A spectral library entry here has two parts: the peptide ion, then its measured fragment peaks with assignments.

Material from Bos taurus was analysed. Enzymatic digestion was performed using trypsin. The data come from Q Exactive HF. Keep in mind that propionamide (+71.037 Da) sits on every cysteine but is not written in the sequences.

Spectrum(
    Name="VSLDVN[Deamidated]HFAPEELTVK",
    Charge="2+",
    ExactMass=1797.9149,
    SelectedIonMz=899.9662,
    mz_array=[129.102, 130.086, 147.113, 185.329, 187.107, 232.139, 246.181, 282.728, 303.566, 316.151, 347.229, 415.218, 603.628, 610.530, 651.343, 670.315, 692.872, 766.372, 768.369, 815.451, 882.429, 886.476, 890.958, 983.481, 984.481, 1033.556, 1060.068, 1170.615, 1268.248, 1268.621, 1285.646, 1610.376],
    intensity_array=[4082, 2436, 6070, 1725, 3945, 2392, 4770, 2102, 4888, 4285, 4572, 8995, 2268, 1886, 2491, 2412, 2340, 3665, 3190, 10000, 2415, 9075, 6645, 3525, 4755, 8885, 2750, 4430, 2551, 2575, 6925, 2212],
    ion=["y1-H2O", "y1-NH3", "y1", "", "b2", "", "y2", "", "", "SLD internal", "y3", "b4", "", "", "", "b12^2", "", "b7", "b14-H2O^2", "y7", "", "", "prec-H2O^2", "", "b9", "y9", "", "y10", "", "y11-NH3", "y11", ""]
)
P(correct): 99%